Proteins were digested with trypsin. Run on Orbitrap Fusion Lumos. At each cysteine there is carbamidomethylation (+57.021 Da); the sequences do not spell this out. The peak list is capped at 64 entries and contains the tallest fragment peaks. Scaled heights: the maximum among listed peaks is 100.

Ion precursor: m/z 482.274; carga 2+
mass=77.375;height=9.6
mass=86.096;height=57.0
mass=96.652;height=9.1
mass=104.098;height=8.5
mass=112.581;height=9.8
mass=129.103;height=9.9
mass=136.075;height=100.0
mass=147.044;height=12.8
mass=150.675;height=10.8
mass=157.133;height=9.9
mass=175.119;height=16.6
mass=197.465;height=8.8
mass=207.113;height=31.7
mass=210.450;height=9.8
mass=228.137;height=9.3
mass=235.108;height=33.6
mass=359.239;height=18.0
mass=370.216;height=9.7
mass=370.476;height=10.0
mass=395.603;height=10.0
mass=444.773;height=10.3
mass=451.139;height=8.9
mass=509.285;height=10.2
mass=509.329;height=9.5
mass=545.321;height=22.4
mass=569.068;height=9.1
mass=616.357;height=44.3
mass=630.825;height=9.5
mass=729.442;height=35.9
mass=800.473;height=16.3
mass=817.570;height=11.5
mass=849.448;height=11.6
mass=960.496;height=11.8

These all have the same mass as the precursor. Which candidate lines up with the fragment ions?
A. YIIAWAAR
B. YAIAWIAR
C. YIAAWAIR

It's B: YAIAWIAR. b and y ions with a match: 2 for A, 7 for B and 5 for C.

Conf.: 99%
Assignments: y_1 (175.119), y_3 (359.239), y_4 (545.321), y_5 (616.357), y_6 (729.442), y_7 (800.473), b_2 (235.108), a_2 (207.113), imm L/I (86.096), imm Y (136.075)